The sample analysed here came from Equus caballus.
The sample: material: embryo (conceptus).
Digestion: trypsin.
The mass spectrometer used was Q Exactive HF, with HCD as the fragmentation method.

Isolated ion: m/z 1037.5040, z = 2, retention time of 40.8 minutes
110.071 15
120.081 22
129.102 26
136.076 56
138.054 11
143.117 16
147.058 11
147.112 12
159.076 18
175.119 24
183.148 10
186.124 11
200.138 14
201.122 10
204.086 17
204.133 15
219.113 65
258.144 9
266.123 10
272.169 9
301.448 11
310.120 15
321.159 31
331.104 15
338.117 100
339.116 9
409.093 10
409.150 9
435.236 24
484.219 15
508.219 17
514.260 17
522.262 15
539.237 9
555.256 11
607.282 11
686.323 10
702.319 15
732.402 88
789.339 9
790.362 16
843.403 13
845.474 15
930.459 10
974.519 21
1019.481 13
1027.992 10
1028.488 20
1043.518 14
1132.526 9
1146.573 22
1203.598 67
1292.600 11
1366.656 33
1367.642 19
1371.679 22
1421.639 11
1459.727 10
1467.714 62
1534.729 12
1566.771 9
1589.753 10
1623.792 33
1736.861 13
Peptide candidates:
1) [Carbamyl]-YMIGVTYGGDEIPLSPYR - medium, 80%
Neutral mass: 2072.993 Da
Ions assigned:
110.071 15 ?
120.081 22 ?
129.102 26 ?
136.076 56 immonium Y
138.054 11 ?
143.117 16 ?
147.058 11 ?
147.112 12 ?
159.076 18 ?
175.119 24 y1
183.148 10 ?
186.124 11 ?
200.138 14 ?
201.122 10 VT internal
204.086 17 ?
204.133 15 ?
219.113 65 ?
258.144 9 GVT internal
266.123 10 ?
272.169 9 ?
301.448 11 ?
310.120 15 a2
321.159 31 y2-NH3
331.104 15 ?
338.117 100 b2
339.116 9 ?
409.093 10 ?
409.150 9 ?
435.236 24 y3
484.219 15 ?
508.219 17 b4
514.260 17 ?
522.262 15 y4
539.237 9 ?
555.256 11 ?
607.282 11 b5
686.323 10 ?
702.319 15 ?
732.402 88 y6
789.339 9 ?
790.362 16 ?
843.403 13 ?
845.474 15 y7
930.459 10 ?
974.519 21 y8
1019.481 13 ?
1027.992 10 ?
1028.488 20 parent-H2O^2
1043.518 14 ?
1132.526 9 ?
1146.573 22 y10
1203.598 67 y11
1292.600 11 ?
1366.656 33 y12
1367.642 19 ?
1371.679 22 ?
1421.639 11 b13-H2O
1459.727 10 ?
1467.714 62 y13
1534.729 12 b14-H2O
1566.771 9 y14
1589.753 10 ?
1623.792 33 y15
1736.861 13 y16